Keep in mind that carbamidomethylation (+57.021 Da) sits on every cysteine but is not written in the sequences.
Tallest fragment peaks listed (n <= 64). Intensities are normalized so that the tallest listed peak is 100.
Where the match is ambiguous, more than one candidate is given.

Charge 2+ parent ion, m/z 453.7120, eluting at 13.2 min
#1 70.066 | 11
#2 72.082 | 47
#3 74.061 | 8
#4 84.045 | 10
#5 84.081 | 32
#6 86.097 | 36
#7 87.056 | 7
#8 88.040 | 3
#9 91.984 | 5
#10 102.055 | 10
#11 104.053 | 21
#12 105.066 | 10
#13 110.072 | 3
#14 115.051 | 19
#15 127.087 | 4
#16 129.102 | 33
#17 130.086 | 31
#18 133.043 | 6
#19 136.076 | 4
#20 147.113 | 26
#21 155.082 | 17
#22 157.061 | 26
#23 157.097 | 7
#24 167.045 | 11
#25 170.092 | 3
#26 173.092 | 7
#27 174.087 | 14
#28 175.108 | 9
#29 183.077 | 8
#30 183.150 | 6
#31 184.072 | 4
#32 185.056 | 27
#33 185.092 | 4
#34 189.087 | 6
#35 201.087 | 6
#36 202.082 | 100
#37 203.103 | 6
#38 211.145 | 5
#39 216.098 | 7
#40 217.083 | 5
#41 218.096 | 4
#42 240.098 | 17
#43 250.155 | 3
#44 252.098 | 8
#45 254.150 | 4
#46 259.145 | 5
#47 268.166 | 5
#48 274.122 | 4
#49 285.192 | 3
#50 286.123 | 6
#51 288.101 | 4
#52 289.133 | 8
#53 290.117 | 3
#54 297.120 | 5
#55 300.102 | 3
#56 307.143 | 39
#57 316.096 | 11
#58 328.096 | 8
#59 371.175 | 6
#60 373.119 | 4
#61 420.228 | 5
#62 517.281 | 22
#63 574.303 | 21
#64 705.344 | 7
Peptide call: SNMGPLCK
Posterior probability: 99%
Modifications: only the fixed ones | Formula: C36H63N11O12S2 | Calculated monoisotopic mass: 905.4099 Da | Precursor error: -0.5 ppm | Backbone bonds with an ion: 6 of 7 | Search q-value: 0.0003 | Observed mass: 905.409 Da
Marked peaks:
mz,ion
147.113,y1 +K
307.143,y2 +C
420.228,y3 +L
517.281,y4 +P
259.145,y4 2+
574.303,y5 +G
705.344,y6 +M
202.082,b2 +SN
129.102,y1-H2O
130.086,y1-NH3
289.133,y2-H2O
290.117,y2-NH3
184.072,b2-H2O
185.056,b2-NH3
316.096,b3-NH3
373.119,b4-NH3
174.087,a2
127.087,int. GP-CO
155.082,int. GP
183.150,int. PL-CO
211.145,int. PL
268.166,int. GPL
274.122,int. LC
286.123,int. MGP
371.175,int. PLC
70.066,P immonium
84.081,K-NH3 immonium
86.097,L/I immonium
87.056,N immonium
104.053,M immonium
133.043,C(cam) immonium

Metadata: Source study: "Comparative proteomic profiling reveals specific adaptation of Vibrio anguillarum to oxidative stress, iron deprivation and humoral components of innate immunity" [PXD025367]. In terms of species, the sample is from Vibrio anguillarum. The sample was digested using trypsin. Which instrument and fragmentation? Q Exactive and HCD.